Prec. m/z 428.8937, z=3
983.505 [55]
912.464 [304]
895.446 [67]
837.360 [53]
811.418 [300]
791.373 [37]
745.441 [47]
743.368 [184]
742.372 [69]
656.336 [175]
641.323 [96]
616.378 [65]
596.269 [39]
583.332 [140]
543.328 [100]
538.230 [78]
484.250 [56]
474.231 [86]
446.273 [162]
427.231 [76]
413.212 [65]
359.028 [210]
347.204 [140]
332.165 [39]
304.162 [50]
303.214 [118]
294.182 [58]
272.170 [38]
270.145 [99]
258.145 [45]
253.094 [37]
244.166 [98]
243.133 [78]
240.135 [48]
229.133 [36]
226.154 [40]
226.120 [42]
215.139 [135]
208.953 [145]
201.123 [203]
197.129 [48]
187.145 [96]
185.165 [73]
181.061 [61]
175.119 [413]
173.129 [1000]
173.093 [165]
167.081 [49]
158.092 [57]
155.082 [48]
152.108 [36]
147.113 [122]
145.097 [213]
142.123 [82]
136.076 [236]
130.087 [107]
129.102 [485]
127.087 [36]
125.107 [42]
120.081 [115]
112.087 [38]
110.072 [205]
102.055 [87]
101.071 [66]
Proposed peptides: {"SLTATGGNHVTAR": "almost certain, 99%"}
PTMs: none; Molecular formula: C52H89N19O19; Theoretical neutral mass: 1283.6582 Da; Precursor error: +0.8 ppm; Intensity explained: 40%; Backbone bonds with an ion: 8 of 12; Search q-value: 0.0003; Neutral mass: 1283.659 Da; Order not fixed by the main ion series: S1-L2, G6-N8, T11-A12
Peak labels: a2 = 173.129, y1 = 175.119, y9 = 912.464, y8 = 811.418, H immonium = 110.072, b2 = 201.123, y4 = 446.273, y5 = 583.332, y3 = 347.204, y9-NH3 = 895.446, y1-NH3 = 158.092, y10 = 983.505, R-NH3 immonium = 112.087, y2-NH3 = 229.133

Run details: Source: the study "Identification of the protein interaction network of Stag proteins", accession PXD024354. The biological material was derived from Homo sapiens. Conditions of this sample: strain: HCT116 RAD21-mAID-mClover OsTIR1; material: chromatin-bound protein immunoprecipitate. Protease for the digest: trypsin. Run on Q Exactive. Fragment peaks have been charge-reduced to 1+ wherever their charge could be determined.